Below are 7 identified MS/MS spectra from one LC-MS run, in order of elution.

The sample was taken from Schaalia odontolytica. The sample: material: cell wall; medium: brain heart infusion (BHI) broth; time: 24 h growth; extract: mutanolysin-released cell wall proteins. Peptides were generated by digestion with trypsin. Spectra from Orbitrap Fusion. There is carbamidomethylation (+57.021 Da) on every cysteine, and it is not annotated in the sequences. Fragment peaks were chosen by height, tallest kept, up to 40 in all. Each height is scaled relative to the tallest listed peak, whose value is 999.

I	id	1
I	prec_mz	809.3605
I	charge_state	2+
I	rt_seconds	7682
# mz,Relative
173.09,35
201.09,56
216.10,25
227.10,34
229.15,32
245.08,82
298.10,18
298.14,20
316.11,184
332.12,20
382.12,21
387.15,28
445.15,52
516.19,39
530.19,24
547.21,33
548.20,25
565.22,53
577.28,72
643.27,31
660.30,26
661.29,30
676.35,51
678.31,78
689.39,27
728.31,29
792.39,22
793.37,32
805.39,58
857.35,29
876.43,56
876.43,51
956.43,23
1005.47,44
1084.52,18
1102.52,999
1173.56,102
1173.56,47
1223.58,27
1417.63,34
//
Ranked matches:
#1 AEDEAPEAEVSDEVK [almost certain, 99%]
PTMs: none; Molecular formula: C66H104N16O31
Ion assignments:
a2 173.09
b2 201.09
int PE 227.10
y2-NH3 229.15
int ED 245.08
b3-H2O 298.10
int EAP 298.14
b3 316.11
b4 445.15
b5 516.19
y5 577.28
y6 676.35
y7 805.39
y8 876.43
y9 1005.47
y10-H2O 1084.52
y10 1102.52
y11 1173.56
y13 1417.63

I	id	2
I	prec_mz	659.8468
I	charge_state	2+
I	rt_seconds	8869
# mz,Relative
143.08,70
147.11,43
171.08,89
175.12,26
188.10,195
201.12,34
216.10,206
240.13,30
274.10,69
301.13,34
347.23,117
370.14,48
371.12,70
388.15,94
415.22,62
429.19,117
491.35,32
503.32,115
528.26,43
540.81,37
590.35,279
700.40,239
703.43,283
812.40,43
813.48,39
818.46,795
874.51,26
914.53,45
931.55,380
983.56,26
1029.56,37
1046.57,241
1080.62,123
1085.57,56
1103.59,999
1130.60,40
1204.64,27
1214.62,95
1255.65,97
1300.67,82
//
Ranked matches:
#1 NTGDIDLSGVTVK [almost certain, 99%]
PTMs: none; Molecular formula: C55H95N15O22
Ion assignments:
y1 147.11
a2 188.10
int LS 201.12
b2 216.10
int TGD 274.10
y3 347.23
b4-H2O 370.14
b4-NH3 371.12
b4 388.15
y5 503.32
y6 590.35
y7 703.43
y8 818.46
y9 931.55
y10 1046.57
y11-H2O 1085.57
y11 1103.59
y12 1204.64

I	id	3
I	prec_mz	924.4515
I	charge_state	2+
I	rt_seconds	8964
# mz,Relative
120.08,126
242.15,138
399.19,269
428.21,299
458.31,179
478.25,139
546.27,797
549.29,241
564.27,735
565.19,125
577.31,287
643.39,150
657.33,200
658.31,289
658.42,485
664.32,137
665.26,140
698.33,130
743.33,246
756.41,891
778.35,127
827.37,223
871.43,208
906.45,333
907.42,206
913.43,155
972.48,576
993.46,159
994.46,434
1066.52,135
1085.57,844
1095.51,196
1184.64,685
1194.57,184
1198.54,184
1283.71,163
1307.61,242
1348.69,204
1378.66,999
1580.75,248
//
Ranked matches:
#1 SNM[+15.9949]TDVVITDPLPACAK [highly likely, 90%]
PTMs: oxidation on M3; Molecular formula: C77H130N20O28S2
Ion assignments:
y5 546.27
b5 565.19
y7 756.41
y8 871.43
y9 972.48
y10 1085.57
y11 1184.64
y12 1283.71

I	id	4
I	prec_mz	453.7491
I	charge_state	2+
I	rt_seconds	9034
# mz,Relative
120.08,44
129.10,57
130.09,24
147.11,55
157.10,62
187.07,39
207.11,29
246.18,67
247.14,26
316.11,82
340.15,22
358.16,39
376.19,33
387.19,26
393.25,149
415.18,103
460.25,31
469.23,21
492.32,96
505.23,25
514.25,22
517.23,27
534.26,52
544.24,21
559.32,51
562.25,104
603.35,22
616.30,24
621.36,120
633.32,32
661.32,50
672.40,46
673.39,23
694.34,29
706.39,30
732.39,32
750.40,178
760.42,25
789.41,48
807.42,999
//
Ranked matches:
#1 VGEEVFVK [almost certain, 99%]
PTMs: none; Molecular formula: C42H67N9O13
Ion assignments:
imm. F 120.08
a2 129.10
y1-NH3 130.09
y1 147.11
b2 157.10
int GE 187.07
y2 246.18
int VF 247.14
int GEE 316.11
int EEV-H2O 340.15
int EEV 358.16
int EVF 376.19
a4 387.19
y3 393.25
b4 415.18
y4 492.32
int EEVF 505.23
b5 514.25
y5-H2O 603.35
y5 621.36
a6 633.32
b6 661.32
y6-H2O 732.39
y6 750.40
y7-H2O 789.41
y7 807.42

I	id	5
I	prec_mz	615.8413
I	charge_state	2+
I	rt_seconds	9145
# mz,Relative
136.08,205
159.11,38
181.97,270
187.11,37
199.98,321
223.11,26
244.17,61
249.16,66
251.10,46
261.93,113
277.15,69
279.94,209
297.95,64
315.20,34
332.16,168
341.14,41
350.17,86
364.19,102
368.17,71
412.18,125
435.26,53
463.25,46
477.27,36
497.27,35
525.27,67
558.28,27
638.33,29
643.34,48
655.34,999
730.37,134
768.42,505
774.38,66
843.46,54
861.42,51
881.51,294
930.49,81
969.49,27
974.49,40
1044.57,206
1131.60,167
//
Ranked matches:
#1 VSYLLPNEAPK [almost certain, 99%]
PTMs: none; Molecular formula: C57H91N13O17
Ion assignments:
imm. Y 136.08
a2 159.11
b2 187.11
int SY-CO 223.11
y2 244.17
int YL-CO 249.16
int SY 251.10
int YL 277.15
y3 315.20
b3-H2O 332.16
int PNE 341.14
b3 350.17
int SYL 364.19
int PNEA 412.18
a4 435.26
b4 463.25
int SYLL 477.27
y5 558.28
y6 655.34
y7 768.42
y8 881.51
y9 1044.57
y10 1131.60

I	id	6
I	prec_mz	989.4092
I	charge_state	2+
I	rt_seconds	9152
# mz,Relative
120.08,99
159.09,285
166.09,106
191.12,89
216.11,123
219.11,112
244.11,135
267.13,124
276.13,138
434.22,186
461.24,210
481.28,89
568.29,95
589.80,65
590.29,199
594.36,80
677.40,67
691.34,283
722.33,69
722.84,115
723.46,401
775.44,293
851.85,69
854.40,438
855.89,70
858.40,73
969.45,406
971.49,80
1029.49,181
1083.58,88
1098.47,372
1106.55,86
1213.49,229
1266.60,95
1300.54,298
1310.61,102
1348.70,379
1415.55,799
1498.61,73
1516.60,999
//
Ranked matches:
#1 AFGWTDSDEDYTEGSAAR [almost certain, 99%]
PTMs: none; Molecular formula: C84H116N22O34
Ion assignments:
imm. F 120.08
imm. W 159.09
a2 191.12
int GW-CO 216.11
b2 219.11
int GW 244.11
b3 276.13
y5 461.24
y6 590.29
y7 691.34
y15 2+ 851.85
y8 854.40
y10 1098.47
y11 1213.49
y12 1300.54
y13 1415.55
y14-H2O 1498.61
y14 1516.60

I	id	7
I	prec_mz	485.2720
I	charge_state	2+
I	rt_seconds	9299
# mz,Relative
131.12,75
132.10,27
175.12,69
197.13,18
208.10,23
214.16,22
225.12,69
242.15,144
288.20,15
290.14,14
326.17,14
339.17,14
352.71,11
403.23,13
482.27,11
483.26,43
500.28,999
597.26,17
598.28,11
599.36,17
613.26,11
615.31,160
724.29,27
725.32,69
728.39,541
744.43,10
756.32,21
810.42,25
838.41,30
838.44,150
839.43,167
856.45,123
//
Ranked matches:
#1 IQLDPLDR [almost certain, 99%]
PTMs: none; Molecular formula: C42H72N12O14
Ion assignments:
y1 175.12
a2 214.16
b2-NH3 225.12
b2 242.15
y2 290.14
int LDP 326.17
y3 403.23
y4-H2O 482.27
y4-NH3 483.26
y4 500.28
y5-NH3 598.28
y5 615.31
y6 728.39
y7-H2O 838.44
y7-NH3 839.43
y7 856.45